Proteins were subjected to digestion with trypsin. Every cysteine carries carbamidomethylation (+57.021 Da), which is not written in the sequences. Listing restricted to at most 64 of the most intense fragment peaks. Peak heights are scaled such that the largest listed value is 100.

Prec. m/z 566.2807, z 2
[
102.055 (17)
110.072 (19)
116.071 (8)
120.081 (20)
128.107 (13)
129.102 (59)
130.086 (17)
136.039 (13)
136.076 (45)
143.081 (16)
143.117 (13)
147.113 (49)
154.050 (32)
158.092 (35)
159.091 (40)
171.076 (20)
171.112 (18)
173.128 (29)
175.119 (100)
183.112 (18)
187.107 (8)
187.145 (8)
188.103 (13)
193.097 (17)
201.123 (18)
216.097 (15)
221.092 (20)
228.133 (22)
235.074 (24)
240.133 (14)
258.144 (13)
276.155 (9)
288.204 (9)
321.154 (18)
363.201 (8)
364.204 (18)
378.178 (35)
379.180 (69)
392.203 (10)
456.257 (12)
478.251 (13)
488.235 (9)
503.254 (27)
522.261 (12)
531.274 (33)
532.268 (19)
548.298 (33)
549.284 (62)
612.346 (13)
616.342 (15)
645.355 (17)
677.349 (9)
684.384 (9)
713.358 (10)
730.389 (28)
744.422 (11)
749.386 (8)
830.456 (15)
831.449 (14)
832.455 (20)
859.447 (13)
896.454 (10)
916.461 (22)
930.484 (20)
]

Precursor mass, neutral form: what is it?
In daltons, 1130.547, from (m/z − 1.00728) × 2.

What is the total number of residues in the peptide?
Residues: 10.

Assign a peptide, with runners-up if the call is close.
NTWNLGNNAK
Conf.: confident

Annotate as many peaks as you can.
147.113	y1
503.254	y5
616.342	y6
730.389	y7
916.461	y8
216.097	b2
129.102	y1-H2O
130.086	y1-NH3
201.123	y2-NH3
713.358	y7-NH3
188.103	a2
159.091	immonium W